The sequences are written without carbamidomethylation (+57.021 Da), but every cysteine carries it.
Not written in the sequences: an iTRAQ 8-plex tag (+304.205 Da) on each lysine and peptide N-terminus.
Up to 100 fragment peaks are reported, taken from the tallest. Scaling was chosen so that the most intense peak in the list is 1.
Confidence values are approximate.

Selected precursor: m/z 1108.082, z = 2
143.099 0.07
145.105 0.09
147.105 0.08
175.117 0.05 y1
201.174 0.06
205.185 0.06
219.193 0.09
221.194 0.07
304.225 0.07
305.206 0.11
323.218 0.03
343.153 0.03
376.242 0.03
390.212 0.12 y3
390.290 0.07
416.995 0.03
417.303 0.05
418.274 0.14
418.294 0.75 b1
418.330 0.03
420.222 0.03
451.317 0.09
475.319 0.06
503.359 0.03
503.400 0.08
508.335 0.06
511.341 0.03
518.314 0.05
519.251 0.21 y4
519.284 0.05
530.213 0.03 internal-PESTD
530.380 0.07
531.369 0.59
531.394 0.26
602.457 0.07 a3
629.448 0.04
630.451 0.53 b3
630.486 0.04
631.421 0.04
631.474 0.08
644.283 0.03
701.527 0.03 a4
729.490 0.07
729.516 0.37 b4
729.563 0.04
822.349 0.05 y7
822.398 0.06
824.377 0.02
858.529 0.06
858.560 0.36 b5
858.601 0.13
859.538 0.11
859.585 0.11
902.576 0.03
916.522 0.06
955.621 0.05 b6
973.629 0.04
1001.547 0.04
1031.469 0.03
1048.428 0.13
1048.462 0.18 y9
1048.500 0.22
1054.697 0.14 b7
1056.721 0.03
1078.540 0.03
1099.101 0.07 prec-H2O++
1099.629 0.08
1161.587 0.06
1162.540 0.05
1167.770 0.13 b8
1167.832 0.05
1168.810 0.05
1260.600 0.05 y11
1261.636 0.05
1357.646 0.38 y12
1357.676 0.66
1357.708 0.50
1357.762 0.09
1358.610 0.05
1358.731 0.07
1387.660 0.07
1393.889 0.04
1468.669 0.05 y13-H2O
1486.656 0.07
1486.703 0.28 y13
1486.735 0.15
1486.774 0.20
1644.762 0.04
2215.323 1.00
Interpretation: LIVVEPVLPESTDESQR
Chance of being right: 99%
Cleavages seen: 11 of 16; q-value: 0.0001; Residues the ladder does not order: I2-V3, P9-E10, S11-D13, S15-Q16

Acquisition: Organism of origin: Arachis hypogaea. Conditions of this sample: run type: fraction series; material: shell; extract: high-pH reversed-phase peptide fraction; itraq channels: mixed treatment conditions. Protein digestion was performed with trypsin. The peptides were measured on TripleTOF 5600.